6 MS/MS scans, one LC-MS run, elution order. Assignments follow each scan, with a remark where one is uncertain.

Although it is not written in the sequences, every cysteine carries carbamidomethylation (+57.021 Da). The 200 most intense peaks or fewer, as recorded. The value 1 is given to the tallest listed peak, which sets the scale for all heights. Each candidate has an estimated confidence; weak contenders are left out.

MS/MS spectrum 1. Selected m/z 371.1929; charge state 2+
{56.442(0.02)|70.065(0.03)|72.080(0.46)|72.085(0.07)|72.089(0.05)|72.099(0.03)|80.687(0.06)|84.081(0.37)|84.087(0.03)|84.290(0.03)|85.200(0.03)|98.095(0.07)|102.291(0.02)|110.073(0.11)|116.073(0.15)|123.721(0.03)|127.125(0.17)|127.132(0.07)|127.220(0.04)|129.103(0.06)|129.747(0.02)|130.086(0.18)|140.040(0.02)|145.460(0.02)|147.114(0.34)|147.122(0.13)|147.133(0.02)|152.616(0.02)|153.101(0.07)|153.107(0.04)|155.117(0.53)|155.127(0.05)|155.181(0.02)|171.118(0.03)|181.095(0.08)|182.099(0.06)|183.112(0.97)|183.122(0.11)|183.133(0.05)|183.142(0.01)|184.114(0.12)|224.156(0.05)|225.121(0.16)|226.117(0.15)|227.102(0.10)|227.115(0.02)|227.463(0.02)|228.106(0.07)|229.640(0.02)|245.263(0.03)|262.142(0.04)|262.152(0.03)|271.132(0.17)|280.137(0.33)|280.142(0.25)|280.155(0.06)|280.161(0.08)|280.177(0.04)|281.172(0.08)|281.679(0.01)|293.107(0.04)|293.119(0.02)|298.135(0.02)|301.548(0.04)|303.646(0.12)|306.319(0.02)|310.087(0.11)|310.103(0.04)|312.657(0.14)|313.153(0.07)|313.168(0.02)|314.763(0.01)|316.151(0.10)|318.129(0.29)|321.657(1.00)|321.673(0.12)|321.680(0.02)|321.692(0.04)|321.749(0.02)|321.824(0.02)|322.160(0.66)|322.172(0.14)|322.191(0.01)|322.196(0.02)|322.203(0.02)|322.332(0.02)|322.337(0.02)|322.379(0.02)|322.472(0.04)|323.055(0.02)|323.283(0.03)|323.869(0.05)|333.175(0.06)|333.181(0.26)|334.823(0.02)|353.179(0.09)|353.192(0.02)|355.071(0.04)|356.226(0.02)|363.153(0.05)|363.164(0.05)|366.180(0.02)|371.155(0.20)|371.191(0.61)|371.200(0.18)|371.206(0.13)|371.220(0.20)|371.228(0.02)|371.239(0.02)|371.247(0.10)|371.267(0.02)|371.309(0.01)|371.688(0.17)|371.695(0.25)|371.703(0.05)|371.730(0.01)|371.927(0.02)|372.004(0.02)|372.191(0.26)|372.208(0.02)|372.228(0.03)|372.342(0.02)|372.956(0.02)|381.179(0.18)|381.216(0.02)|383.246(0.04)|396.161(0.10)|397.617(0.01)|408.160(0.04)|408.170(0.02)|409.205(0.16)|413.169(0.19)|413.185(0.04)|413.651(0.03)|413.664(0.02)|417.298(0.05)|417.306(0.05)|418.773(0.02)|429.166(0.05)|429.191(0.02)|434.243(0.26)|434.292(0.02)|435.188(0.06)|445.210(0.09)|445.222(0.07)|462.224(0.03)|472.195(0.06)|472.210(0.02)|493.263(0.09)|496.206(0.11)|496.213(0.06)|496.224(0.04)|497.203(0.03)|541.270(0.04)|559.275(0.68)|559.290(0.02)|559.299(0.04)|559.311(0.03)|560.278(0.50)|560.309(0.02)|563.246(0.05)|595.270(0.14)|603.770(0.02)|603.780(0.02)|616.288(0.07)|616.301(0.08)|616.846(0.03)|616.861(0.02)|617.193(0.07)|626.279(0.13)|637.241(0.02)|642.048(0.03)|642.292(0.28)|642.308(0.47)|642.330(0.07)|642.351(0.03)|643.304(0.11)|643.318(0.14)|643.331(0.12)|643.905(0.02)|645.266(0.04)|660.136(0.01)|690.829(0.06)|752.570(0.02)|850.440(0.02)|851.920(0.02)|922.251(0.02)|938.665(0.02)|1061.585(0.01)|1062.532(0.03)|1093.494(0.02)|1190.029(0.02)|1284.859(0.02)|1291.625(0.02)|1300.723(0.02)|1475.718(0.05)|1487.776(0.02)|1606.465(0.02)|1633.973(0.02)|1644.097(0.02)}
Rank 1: unassigned

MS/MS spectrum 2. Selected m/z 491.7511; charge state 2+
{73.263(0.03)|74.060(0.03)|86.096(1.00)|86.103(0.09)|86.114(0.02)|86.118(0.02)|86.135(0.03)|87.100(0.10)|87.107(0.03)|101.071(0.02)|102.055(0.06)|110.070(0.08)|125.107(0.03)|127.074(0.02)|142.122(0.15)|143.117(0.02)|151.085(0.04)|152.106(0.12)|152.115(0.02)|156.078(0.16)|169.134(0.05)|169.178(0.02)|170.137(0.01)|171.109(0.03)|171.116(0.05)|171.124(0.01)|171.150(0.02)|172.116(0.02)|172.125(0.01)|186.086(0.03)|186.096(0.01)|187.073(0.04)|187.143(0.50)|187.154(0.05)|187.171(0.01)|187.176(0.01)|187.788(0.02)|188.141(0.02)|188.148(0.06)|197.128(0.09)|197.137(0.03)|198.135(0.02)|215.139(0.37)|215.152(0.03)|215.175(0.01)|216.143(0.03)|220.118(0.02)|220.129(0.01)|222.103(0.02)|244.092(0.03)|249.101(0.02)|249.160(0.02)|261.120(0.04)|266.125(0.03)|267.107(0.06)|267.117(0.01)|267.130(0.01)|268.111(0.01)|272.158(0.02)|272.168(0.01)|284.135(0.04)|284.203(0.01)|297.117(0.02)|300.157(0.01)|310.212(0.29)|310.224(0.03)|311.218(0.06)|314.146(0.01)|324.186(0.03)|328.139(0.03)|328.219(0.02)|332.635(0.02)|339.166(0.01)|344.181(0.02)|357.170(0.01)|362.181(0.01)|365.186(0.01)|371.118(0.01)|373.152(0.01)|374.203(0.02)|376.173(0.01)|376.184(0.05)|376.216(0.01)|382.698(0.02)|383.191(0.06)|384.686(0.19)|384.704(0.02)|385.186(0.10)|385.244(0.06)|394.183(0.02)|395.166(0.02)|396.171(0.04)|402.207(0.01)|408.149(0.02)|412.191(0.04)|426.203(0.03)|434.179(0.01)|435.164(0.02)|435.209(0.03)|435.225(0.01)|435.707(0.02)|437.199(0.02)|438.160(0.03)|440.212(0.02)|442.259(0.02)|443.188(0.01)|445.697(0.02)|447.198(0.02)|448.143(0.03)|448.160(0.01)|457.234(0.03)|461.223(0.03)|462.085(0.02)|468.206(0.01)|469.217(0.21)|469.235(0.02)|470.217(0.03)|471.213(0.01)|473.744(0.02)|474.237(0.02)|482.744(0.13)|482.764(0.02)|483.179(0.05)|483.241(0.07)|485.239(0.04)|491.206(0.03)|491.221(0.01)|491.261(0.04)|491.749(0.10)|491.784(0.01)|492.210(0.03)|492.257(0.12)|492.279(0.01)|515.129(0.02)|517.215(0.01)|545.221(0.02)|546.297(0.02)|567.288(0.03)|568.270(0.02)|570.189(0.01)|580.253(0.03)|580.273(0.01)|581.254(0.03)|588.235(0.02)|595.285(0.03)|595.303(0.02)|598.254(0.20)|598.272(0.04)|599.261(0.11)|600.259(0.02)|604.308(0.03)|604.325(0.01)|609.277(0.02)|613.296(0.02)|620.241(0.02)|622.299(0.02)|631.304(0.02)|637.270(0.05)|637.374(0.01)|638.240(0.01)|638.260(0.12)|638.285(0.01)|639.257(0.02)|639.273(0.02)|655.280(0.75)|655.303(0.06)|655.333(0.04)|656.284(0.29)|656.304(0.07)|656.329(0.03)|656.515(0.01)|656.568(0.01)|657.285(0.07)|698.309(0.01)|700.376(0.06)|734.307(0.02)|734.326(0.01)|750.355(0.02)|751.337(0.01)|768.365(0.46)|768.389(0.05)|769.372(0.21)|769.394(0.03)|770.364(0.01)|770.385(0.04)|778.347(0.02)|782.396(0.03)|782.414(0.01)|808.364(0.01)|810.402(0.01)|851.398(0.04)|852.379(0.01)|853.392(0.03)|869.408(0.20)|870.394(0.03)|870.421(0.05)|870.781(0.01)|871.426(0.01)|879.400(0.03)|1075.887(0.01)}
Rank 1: LTIGEGQQH
Confidence: confident, 99%
Alternative assignments: none
Modifications: none | Formula: C41H67N13O15 | Matched intensity: 63% | Cleavage: one end was not made by the enzyme | Residues the ladder does not order: none
Ion assignments: 156.078 -> y(1) | 284.135 -> y(2) | 412.191 -> y(3) | 469.217 -> y(4) | 598.254 -> y(5) | 655.280 -> y(6) | 328.139 -> y(6)²⁺ | 768.365 -> y(7) | 384.686 -> y(7)²⁺ | 869.408 -> y(8) | 435.209 -> y(8)²⁺ | 215.139 -> b(2) | 328.219 -> b(3) | 385.244 -> b(4) | 266.125 -> y(2)-H2O | 267.107 -> y(2)-NH3 | 394.183 -> y(3)-H2O | 395.166 -> y(3)-NH3 | 580.253 -> y(5)-H2O | 637.270 -> y(6)-H2O | 638.260 -> y(6)-NH3 | 750.355 -> y(7)-H2O | 751.337 -> y(7)-NH3 | 376.173 -> y(7)-NH3²⁺ | 851.398 -> y(8)-H2O | 852.379 -> y(8)-NH3 | 426.203 -> y(8)-H2O²⁺ | 197.128 -> b(2)-H2O | 310.212 -> b(3)-H2O | 810.402 -> b(8)-NH3 | 187.143 -> a(2) | 482.744 -> precursor-H2O²⁺ | 491.749 -> precursor²⁺ | 186.086 -> internal-GQ | 187.073 -> internal-GE | 244.092 -> internal-GEG | 272.158 -> internal-TIG | 300.157 -> internal-IGE | 314.146 -> internal-GQQ | 443.188 -> internal-EGQQ | 74.060 -> imm. T | 86.096 -> imm. L/I | 101.071 -> imm. Q | 102.055 -> imm. E | 110.070 -> imm. H | 216.143 -> b(2) isotope | 267.130 -> y(2)-H2O isotope | 268.111 -> y(2)-NH3 isotope | 311.218 -> b(3)-H2O isotope | 385.186 -> y(7)²⁺ isotope | 435.707 -> y(8)²⁺ isotope | 470.217 -> y(4) isotope | 483.241 -> precursor-H2O²⁺ isotope | 599.261 -> y(5) isotope | 600.259 -> y(5) 2nd isotope | 656.284 -> y(6) isotope | 769.372 -> y(7) isotope

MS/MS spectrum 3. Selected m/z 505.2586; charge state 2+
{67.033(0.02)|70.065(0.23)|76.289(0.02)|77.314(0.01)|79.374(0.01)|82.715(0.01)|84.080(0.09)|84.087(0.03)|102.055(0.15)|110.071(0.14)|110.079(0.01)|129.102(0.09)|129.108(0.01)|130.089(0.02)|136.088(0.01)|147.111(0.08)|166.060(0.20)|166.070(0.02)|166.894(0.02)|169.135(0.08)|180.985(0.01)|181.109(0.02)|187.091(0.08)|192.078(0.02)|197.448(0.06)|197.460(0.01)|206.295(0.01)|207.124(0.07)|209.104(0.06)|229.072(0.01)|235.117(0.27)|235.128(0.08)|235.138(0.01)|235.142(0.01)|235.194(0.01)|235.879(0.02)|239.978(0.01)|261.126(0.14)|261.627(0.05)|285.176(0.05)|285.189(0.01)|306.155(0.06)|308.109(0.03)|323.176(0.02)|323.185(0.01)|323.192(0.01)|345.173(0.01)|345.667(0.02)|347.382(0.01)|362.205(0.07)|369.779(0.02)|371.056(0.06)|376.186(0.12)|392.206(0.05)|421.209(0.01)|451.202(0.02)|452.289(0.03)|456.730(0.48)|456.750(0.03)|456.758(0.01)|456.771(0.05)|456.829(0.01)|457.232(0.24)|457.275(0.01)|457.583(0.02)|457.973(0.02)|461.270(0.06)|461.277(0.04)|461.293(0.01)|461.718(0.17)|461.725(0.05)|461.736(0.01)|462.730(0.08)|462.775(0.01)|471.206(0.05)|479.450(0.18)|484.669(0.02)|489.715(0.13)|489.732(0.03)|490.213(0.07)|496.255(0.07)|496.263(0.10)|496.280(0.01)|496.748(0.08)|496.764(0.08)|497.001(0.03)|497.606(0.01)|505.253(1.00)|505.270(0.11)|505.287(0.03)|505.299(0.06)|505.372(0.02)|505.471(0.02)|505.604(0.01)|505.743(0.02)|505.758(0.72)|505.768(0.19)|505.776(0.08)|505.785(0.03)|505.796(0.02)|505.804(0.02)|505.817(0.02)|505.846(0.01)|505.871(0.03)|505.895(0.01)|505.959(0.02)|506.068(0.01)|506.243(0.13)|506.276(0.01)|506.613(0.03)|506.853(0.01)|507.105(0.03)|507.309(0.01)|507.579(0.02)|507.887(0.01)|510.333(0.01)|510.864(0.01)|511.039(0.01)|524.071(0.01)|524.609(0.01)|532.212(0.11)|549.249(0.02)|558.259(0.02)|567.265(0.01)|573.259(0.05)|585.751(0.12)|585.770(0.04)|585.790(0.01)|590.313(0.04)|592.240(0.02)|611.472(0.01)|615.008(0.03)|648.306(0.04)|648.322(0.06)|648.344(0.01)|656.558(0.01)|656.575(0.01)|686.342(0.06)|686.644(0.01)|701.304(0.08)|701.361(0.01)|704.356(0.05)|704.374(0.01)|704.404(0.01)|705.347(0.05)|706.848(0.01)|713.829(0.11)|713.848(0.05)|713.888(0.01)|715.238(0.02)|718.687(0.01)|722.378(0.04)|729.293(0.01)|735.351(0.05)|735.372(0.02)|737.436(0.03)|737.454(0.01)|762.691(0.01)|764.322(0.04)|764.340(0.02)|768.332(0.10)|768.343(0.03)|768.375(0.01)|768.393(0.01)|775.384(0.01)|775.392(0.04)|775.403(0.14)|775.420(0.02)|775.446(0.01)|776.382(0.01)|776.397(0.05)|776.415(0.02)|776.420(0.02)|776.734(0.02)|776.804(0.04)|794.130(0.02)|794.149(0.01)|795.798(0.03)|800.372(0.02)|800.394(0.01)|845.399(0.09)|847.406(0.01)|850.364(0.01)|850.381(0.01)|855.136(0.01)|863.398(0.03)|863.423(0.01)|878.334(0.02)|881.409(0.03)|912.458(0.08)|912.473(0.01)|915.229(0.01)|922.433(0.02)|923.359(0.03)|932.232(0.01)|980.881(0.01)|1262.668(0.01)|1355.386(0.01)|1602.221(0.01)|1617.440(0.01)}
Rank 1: PHANEVSQK
Confidence: confident, 99%
Alternative assignments: none
Modifications: none | Formula: C42H68N14O15 | Matched intensity: 35% | Cleavage: one end was not made by the enzyme | Residues the ladder does not order: none
Ion assignments: 147.111 -> y(1) | 362.205 -> y(3) | 461.270 -> y(4) | 590.313 -> y(5) | 704.356 -> y(6) | 775.392 -> y(7) | 912.458 -> y(8) | 456.730 -> y(8)²⁺ | 235.117 -> b(2) | 306.155 -> b(3) | 549.249 -> b(5) | 648.306 -> b(6) | 735.351 -> b(7) | 863.398 -> b(8) | 129.102 -> y(1)-H2O | 345.173 -> y(3)-NH3 | 686.342 -> y(6)-H2O | 532.212 -> b(5)-NH3 | 845.399 -> b(8)-H2O | 207.124 -> a(2) | 496.255 -> precursor-H2O²⁺ | 496.748 -> precursor-NH3²⁺ | 505.253 -> precursor²⁺ | 70.065 -> imm. P | 84.080 -> imm. K-NH3 | 102.055 -> imm. E | 110.071 -> imm. H

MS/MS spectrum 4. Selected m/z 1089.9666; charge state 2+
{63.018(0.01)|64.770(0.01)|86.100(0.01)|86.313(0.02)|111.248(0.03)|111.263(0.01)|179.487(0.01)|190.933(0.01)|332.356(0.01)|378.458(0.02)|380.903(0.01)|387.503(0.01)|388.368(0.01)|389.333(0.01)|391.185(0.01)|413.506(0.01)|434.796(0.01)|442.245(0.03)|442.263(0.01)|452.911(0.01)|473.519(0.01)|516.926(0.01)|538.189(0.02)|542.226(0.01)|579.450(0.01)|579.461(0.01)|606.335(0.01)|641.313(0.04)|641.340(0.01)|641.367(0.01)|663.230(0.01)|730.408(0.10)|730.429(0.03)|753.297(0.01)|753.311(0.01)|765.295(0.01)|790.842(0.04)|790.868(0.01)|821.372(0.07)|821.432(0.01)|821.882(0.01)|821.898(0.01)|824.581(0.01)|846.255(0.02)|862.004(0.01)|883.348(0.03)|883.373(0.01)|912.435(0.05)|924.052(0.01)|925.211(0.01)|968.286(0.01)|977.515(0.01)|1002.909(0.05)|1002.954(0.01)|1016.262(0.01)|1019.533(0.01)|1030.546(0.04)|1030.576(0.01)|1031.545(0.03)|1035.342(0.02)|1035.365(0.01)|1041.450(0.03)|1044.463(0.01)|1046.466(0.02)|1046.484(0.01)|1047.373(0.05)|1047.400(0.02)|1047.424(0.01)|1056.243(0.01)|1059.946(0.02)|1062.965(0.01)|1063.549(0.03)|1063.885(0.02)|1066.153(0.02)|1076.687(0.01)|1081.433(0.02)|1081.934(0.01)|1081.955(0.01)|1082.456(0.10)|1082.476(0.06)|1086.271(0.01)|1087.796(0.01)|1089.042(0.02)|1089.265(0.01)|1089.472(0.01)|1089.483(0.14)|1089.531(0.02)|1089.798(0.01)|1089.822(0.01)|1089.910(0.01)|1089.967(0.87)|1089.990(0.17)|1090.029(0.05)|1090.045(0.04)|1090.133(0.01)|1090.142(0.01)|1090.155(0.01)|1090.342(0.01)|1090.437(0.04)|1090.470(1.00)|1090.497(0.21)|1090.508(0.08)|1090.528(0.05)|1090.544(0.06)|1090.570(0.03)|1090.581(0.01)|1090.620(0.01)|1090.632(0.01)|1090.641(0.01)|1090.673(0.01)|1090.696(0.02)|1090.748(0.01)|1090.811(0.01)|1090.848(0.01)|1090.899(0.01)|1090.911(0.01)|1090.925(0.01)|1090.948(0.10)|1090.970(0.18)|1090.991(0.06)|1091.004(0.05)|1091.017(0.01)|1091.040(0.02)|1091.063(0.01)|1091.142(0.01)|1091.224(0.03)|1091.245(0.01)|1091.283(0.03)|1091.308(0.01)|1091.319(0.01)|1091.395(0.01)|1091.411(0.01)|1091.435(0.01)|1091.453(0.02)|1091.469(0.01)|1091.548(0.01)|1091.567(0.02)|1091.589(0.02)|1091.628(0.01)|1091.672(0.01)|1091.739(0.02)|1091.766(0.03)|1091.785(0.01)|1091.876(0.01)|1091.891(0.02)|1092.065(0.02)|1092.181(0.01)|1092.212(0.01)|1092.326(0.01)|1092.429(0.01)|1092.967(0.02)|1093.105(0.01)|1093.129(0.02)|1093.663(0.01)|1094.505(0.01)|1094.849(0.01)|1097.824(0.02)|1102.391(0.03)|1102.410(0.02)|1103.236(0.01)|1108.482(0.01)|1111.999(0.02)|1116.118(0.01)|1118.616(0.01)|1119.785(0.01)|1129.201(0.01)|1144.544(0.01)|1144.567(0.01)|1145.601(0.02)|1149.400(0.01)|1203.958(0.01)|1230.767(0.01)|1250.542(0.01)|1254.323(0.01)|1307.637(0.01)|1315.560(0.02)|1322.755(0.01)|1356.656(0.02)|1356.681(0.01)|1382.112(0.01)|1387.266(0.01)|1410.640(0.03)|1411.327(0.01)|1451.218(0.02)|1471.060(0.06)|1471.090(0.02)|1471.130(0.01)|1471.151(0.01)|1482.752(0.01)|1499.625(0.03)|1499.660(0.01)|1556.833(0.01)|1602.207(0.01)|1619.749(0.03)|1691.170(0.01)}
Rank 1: no confident match

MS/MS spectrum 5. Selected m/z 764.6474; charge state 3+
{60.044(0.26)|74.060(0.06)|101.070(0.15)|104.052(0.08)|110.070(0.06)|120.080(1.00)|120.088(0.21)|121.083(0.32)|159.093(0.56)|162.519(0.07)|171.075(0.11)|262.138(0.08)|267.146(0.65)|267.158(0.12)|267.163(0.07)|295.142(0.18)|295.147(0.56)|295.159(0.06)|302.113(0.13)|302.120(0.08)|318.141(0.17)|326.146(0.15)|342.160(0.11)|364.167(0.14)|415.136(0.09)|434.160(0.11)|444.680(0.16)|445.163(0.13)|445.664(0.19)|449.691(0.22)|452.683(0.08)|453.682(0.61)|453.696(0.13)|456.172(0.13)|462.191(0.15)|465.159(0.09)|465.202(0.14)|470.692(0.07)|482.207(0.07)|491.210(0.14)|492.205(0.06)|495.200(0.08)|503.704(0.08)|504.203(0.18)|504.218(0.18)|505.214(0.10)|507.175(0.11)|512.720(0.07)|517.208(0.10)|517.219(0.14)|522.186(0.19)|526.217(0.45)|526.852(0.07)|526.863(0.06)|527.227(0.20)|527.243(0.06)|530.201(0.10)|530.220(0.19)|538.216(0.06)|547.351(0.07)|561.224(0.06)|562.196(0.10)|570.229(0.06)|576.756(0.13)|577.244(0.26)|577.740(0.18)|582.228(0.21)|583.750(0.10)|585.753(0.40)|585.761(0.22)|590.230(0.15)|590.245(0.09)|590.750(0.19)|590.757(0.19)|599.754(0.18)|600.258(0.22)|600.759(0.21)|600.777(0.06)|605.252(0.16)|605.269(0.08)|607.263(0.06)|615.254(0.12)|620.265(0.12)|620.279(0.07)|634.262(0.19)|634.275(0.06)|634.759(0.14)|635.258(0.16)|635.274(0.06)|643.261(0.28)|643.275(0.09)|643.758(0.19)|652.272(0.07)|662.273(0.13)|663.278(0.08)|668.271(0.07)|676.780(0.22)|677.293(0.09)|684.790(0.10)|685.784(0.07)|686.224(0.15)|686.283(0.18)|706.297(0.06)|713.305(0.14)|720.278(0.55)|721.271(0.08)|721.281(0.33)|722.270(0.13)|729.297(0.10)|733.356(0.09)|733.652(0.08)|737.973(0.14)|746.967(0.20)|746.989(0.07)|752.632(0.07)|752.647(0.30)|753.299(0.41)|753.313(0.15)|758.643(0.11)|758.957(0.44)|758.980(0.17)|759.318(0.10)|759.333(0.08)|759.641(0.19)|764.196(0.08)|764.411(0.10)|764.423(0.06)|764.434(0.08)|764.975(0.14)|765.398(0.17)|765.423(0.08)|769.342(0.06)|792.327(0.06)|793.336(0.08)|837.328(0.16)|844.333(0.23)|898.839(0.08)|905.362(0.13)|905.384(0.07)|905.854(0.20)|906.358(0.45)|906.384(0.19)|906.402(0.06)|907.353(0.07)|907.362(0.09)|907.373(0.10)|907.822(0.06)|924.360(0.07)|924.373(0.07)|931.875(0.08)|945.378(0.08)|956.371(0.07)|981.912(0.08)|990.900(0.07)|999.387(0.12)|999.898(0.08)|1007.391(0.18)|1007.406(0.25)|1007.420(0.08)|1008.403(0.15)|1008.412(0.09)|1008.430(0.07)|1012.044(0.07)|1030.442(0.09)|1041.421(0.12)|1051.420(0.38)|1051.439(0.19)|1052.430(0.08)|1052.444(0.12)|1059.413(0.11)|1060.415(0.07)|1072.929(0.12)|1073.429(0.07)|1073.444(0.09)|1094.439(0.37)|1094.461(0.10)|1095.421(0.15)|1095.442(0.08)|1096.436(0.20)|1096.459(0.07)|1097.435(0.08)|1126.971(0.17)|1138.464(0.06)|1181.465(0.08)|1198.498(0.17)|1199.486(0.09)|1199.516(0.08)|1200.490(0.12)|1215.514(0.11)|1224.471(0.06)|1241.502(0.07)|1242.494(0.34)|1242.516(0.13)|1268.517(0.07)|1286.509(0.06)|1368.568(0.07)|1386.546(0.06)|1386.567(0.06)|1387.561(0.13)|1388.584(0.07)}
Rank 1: FFTSHN(deam)GMQFSTWDNDNDK
Confidence: confident, 98%
Alternative assignments: none
Modifications: deamidation on N6 | Formula: C100H134N26O35S | Matched intensity: 42% | Residues the ladder does not order: T3-S4, N6-G7, D16-N17
Ion assignments: 74.060 -> y(1)²⁺ | 262.138 -> y(2) | 491.210 -> y(4) | 605.252 -> y(5) | 720.278 -> y(6) | 906.358 -> y(7) | 453.682 -> y(7)²⁺ | 1007.406 -> y(8) | 504.203 -> y(8)²⁺ | 1094.439 -> y(9) | 1241.502 -> y(10) | 905.362 -> y(15)²⁺ | 999.387 -> y(17)²⁺ | 1072.929 -> y(18)²⁺ | 295.142 -> b(2) | 620.279 -> b(5) | 792.327 -> b(7) | 462.191 -> b(8)²⁺ | 1051.439 -> b(9) | 526.217 -> b(9)²⁺ | 1198.498 -> b(10) | 599.754 -> b(10)²⁺ | 643.261 -> b(11)²⁺ | 1386.567 -> b(12) | 844.333 -> b(14)²⁺ | 444.680 -> y(7)-H2O²⁺ | 445.163 -> y(7)-NH3²⁺ | 495.200 -> y(8)-H2O²⁺ | 1224.471 -> y(10)-NH3 | 676.780 -> y(11)-NH3²⁺ | 990.900 -> y(17)-NH3²⁺ | 517.208 -> b(9)-H2O²⁺ | 1181.465 -> b(10)-NH3 | 590.750 -> b(10)-H2O²⁺ | 1268.517 -> b(11)-NH3 | 634.262 -> b(11)-H2O²⁺ | 1368.568 -> b(12)-H2O | 684.790 -> b(12)-H2O²⁺ | 1007.391 -> b(17)-NH3²⁺ | 267.146 -> a(2) | 758.643 -> precursor-H2O³⁺ | 758.980 -> precursor-NH3³⁺ | 302.113 -> internal-WD | 326.146 -> internal-TSH | 60.044 -> imm. S | 101.070 -> imm. Q | 104.052 -> imm. M | 110.070 -> imm. H | 120.080 -> imm. F | 159.093 -> imm. W | 600.258 -> b(10)²⁺ isotope | 600.759 -> b(10)²⁺ 2nd isotope | 634.759 -> b(11)-H2O²⁺ isotope | 635.258 -> b(11)-H2O²⁺ 2nd isotope | 643.758 -> b(11)²⁺ isotope | 721.281 -> y(6) isotope | 759.318 -> precursor-NH3³⁺ isotope | 907.353 -> y(7) isotope | 1008.403 -> y(8) isotope | 1008.412 -> y(8) isotope | 1052.444 -> b(9) isotope | 1073.429 -> y(18)²⁺ isotope | 1095.442 -> y(9) isotope

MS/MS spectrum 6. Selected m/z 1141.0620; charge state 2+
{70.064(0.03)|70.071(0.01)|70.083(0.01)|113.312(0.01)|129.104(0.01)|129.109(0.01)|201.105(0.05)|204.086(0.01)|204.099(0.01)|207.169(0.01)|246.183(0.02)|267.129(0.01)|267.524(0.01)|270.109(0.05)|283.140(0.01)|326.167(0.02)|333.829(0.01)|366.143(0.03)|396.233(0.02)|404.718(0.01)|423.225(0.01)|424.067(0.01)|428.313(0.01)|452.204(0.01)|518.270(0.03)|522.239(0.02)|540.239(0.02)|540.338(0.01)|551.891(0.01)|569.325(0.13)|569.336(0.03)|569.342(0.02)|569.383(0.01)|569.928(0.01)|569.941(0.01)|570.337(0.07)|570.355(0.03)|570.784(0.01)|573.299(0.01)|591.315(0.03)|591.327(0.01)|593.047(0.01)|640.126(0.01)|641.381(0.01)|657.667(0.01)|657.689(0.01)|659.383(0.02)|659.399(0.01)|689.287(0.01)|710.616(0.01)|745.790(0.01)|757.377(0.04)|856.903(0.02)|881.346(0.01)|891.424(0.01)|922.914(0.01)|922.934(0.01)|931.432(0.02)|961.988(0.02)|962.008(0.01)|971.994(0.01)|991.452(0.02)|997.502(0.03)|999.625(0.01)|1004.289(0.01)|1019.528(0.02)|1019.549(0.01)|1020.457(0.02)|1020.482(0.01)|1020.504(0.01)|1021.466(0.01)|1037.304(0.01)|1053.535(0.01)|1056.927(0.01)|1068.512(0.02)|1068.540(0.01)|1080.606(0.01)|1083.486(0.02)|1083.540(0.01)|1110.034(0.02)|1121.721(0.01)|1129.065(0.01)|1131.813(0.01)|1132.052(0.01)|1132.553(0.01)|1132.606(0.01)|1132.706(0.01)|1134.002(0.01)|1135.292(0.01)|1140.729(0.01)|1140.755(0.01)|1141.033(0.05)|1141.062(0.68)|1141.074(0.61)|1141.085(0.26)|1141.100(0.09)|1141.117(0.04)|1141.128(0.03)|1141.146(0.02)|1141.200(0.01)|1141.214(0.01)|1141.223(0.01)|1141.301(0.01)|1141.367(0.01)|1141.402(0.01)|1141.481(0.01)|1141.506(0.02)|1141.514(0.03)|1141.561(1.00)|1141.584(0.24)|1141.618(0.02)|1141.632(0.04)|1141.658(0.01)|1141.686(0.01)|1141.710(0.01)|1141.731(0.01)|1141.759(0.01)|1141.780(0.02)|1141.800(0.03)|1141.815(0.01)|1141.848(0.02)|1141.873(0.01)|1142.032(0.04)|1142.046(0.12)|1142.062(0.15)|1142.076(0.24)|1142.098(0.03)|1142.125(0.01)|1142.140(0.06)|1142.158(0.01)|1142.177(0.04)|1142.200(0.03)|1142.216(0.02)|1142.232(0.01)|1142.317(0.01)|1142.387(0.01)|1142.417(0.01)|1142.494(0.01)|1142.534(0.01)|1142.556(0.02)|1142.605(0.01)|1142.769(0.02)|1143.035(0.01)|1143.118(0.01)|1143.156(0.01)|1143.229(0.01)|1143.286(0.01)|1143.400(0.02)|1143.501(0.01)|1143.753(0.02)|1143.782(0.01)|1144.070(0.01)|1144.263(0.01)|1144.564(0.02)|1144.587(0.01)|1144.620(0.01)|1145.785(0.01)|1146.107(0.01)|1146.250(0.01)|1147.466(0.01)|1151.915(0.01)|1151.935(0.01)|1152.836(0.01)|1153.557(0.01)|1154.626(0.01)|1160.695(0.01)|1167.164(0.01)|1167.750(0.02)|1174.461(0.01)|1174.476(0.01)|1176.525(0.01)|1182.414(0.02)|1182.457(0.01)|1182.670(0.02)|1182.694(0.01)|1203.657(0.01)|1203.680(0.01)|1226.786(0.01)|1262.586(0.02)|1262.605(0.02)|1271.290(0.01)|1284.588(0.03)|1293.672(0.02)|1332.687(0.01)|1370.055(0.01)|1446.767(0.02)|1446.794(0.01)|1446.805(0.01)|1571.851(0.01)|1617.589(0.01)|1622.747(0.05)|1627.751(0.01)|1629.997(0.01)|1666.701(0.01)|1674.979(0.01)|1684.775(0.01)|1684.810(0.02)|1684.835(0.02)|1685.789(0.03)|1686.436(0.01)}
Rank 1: GTEAAGAMFLEAIPMSIPPEVK plus a sodium ion in place of a proton (+21.982 Da), site not determined
Confidence: possible, 40%
Alternative assignments: none
Ion assignments: 246.183 -> y(2) | 591.315 -> y(5) | 1019.528 -> y(9) | 1132.606 -> y(10) | 1203.657 -> y(11) | 1332.687 -> y(12) | 961.988 -> y(18)²⁺ | 997.502 -> y(19)²⁺ | 689.287 -> b(8) | 1262.605 -> b(13) | 573.299 -> y(5)-H2O | 1053.535 -> y(20)-NH3²⁺ | 270.109 -> b(3)-H2O | 540.239 -> b(7)-H2O | 931.432 -> b(10)-H2O | 1132.052 -> precursor-H2O²⁺ | 1141.062 -> precursor²⁺ | 70.064 -> imm. P | 1132.553 -> precursor-H2O²⁺ isotope

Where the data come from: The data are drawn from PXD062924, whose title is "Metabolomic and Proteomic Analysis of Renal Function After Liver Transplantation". The sample was obtained from Homo sapiens. Serum from liver transplant recipients with normal or impaired kidney function after transplantation, plus one patient whose kidney function recovered, was profiled by untargeted metabolomics and proteomics at 2 and 5 weeks post-transplant. The runs deposited here are repeated iterative MS/MS acquisitions of a pooled, albumin and immunoglobulin depleted serum digest used for peptide identification. Sample conditions: run type: pooled QC; method: iterative MS/MS, 8 µl injection, HSA/immunoglobulin depleted. Proteolysis: trypsin. MS/MS fragmentation: CID.